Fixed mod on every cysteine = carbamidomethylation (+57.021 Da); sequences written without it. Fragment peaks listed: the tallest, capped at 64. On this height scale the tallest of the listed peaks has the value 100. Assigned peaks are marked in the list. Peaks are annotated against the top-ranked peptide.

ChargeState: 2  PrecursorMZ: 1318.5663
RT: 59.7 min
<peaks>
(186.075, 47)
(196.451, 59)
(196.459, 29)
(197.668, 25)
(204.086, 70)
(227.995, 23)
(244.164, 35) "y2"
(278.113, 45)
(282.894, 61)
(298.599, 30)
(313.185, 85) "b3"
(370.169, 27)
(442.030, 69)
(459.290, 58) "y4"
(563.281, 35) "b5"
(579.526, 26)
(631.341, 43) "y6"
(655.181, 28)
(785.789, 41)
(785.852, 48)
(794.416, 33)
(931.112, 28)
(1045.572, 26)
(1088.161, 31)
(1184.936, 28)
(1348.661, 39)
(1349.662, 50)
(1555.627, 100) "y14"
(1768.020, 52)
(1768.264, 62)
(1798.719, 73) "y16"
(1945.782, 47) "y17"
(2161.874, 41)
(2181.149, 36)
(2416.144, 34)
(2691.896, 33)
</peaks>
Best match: VVNYSQFNESDDADEEYGDSKPK
Match confidence: 90%
Alternatives: none
Modifications: none; Elemental formula: C112H162N28O46; Calculated mass: 2635.1198 Da; Error: -0.7 ppm; Cleavages seen: 8 of 22; Measured neutral mass: 2635.118 Da

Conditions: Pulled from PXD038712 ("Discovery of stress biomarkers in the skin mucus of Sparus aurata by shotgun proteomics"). The sample comes from Sparus aurata. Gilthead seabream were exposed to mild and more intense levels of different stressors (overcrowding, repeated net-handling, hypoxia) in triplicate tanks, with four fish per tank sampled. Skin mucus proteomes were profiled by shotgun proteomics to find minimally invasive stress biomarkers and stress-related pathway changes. Sample details: material: skin mucus; treatment: hypoxia. Enzymatic digestion was performed using trypsin. The instrument in this experiment was Q Exactive.